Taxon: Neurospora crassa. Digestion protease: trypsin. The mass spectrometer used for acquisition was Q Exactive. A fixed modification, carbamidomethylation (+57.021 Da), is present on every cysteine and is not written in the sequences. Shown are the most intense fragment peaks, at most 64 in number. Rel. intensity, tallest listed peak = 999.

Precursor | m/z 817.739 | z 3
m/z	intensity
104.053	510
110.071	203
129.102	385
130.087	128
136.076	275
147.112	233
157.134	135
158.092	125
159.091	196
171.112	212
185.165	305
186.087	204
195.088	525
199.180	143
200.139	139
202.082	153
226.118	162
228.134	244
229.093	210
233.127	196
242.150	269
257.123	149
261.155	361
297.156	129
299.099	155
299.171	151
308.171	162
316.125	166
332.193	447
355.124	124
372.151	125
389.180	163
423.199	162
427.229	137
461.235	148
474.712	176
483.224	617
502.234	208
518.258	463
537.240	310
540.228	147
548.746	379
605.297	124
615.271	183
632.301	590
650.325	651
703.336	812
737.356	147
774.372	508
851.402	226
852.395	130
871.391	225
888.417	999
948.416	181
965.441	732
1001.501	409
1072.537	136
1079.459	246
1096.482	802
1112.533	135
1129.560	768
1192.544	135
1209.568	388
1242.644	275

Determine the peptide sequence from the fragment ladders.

Precursor m/z 817.739 at 3+ works out to 2450.195 Da neutral mass.

y ions read from the C-terminal end; the starting point is water plus a proton (19.018):
y1 147.112: +128.094 = K
y2 261.155: +114.043 = N
y3 332.193: +71.038 = A
y4 461.235: +129.042 = E
y5 518.258: +57.023 = G
y6 632.301: +114.043 = N
y7 703.336: +71.035 = A
y8 774.372: +71.036 = A
y9 888.417: +114.045 = N
y10 1001.501: +113.084 = L/I
y11 1072.537: +71.036 = A
y12 1129.560: +57.023 = G
y13 1242.644: +113.084 = L/I
The whole peptide (MH+) lies 1208.56 above the last y ion, matching an unread stretch

Series: b; read from: N-terminus; start: a proton (1.007):
b2 195.088: +194.081 = maybe G + H; order not shown
b3 308.171: +113.083 = L/I
b4 423.199: +115.028 = D
b5 537.240: +114.041 = N
b6 650.325: +113.085 = L/I
b7 737.356: +87.031 = S
b8 851.402: +114.046 = N
b9 965.441: +114.039 = N
b10 1096.482: +131.041 = M
b11 1209.568: +113.086 = L/I

So far the sequence reads [gap 194.081]LDNLSNNMLLGALNAANGEANK, with masses in place of the unread parts. Leu and Ile weigh the same, so both are written L.

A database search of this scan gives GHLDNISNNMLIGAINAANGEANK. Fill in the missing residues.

194.081 = GH (calculated 194.080)
Whole peptide: calculated 2450.197 Da, measured 2450.195.

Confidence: very strong, 99%
Labelled peaks: y1 = 147.112, y2 = 261.155, y3 = 332.193, y4 = 461.235, y5 = 518.258, y6 = 632.301, y7 = 703.336, y8 = 774.372, y9 = 888.417, y10 = 1001.501, y11 = 1072.537, y12 = 1129.560, y13 = 1242.644, b2 = 195.088, b3 = 308.171, b4 = 423.199, b5 = 537.240, b6 = 650.325, b7 = 737.356, b8 = 851.402, b9 = 965.441, b9++ = 483.224, b10 = 1096.482, b10++ = 548.746, b11 = 1209.568, y1-H2O = 129.102, y1-NH3 = 130.087, y6-NH3 = 615.271, y9-NH3 = 871.391, y12-NH3 = 1112.533, b9-NH3 = 948.416, b9-NH3++ = 474.712, b10-NH3 = 1079.459, b10-NH3++ = 540.228, b11-NH3 = 1192.544, int NA-CO = 158.092, int IG = 171.112, int NA = 186.087, int NI-CO = 200.139, int SN = 202.082, int NI = 228.134, int NN = 229.093, int IGA = 242.150, int NAA = 257.123, int AIN = 299.171, int SNN = 316.125, int ANGE = 372.151, imm(M) = 104.053, imm(H) = 110.071